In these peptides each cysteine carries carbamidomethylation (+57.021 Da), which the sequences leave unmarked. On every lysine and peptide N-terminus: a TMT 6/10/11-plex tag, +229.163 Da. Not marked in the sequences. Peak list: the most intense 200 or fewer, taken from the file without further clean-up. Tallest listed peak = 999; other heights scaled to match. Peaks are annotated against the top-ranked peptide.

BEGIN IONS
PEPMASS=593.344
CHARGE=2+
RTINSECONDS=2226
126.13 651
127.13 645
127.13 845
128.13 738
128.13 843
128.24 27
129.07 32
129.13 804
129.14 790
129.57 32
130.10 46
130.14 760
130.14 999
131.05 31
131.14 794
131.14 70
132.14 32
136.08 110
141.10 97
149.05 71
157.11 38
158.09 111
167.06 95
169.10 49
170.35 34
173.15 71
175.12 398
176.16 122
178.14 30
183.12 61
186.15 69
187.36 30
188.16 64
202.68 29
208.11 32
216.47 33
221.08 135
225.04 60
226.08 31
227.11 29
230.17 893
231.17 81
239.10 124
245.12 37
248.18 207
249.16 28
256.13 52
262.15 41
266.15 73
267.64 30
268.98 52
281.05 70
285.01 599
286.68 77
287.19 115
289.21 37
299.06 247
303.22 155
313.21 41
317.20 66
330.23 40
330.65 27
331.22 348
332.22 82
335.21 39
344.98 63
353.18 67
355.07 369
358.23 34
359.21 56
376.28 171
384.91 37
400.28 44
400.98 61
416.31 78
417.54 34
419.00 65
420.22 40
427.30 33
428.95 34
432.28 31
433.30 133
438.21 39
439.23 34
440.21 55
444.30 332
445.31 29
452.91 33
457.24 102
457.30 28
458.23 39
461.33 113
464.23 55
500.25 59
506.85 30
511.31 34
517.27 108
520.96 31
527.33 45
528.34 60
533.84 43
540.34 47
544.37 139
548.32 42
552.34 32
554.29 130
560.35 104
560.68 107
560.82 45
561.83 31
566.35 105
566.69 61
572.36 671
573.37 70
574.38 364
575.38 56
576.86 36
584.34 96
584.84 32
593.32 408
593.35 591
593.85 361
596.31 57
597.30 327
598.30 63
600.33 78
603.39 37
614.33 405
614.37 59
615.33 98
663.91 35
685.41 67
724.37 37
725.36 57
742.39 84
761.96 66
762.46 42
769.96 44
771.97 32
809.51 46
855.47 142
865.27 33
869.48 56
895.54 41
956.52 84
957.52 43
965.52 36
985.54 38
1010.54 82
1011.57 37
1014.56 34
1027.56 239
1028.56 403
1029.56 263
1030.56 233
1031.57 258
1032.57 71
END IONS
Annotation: y1 +R (175.12) | y2 +S (262.15) | y4 +AS (420.22) | y5 +P (517.27) | y6 +P (614.33) | y7 +Q (742.39) | y8 +L (855.47) | b1 +T (331.22) | b2 +L (444.30) | b3 +Q (572.36) | b8 (1011.57) | y1-18 (157.11) | y1-17 (158.09) | y2-17 (245.12) | y5-17 (500.25) | y6-18 (596.31) | y6-17 (597.30) | y7-18 (724.37) | y7-17 (725.36) | a1 (303.22) | a2 (416.31) | a3 (544.37) | precursor-18^2 (584.34) | precursor^2 (593.35) | PAS internal (256.13) | PPA internal (266.15) | PPAS internal (353.18) | PPASS internal (440.21) | whole tag (230.17) | reporter ion (126.13) | reporter ion (127.13) | reporter ion (127.13) | reporter ion (128.13) | reporter ion (128.13) | reporter ion (129.13) | reporter ion (129.14) | reporter ion (130.14) | reporter ion (130.14) | reporter ion (131.14) | reporter ion (131.14) | reporter ion isotope (132.14) | whole tag isotope (231.17) | b1 isotope (332.22) | b2 isotope (445.31) | b3 isotope (573.37) | precursor-18^2 isotope (584.84) | precursor^2 isotope (593.85) | y6-17 isotope (598.30) | y6 isotope (615.33)
Likeliest peptide: TLQPPASSR
How sure: secure
Alternatives: nothing close
Modified residues: only the fixed ones; Calculated monoisotopic mass: 1184.6716 Da; Backbone bonds with an ion: 7 of 8; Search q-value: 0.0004; Precursor neutral mass: 1184.673 Da; Order taken from the database: A6-S7

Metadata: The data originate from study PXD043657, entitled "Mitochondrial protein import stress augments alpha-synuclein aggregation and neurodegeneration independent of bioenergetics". The sample was taken from Mus musculus. Sample details: material: spinal cord, Triton X-100 insoluble fraction; extract: 0.5% Triton X-100 insoluble fraction. Protease: trypsin. Measured on Orbitrap Fusion Lumos.